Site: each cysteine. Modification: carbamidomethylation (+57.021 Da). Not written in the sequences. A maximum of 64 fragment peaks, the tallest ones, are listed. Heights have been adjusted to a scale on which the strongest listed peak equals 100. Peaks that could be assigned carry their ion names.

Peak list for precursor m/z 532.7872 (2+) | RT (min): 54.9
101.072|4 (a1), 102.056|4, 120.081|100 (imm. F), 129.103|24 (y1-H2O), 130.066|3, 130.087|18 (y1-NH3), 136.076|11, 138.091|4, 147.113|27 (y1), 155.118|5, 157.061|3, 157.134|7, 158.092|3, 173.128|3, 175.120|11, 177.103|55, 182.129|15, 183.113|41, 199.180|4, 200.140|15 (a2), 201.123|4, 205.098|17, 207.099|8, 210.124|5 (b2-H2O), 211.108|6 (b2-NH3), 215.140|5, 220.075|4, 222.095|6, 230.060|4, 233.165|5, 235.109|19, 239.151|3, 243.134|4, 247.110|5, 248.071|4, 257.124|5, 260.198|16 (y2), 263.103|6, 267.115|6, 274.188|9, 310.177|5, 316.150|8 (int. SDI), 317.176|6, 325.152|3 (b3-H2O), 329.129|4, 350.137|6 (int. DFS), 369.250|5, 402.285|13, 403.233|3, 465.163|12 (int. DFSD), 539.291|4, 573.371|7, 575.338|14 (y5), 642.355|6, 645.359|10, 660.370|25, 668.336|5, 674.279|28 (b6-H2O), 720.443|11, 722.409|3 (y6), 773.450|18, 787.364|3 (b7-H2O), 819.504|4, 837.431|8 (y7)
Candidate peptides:
#1 QVDFSDIIK, probability 99%
Mods: none
Chemical formula: C48H77N11O16
Precursor mass error: +4.6 ppm
Matched intensity: 43%
Neutral mass: 1063.560 Da

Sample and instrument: The sample: material: cell pellet. Proteins were subjected to digestion with trypsin. The instrument in this experiment was Q Exactive.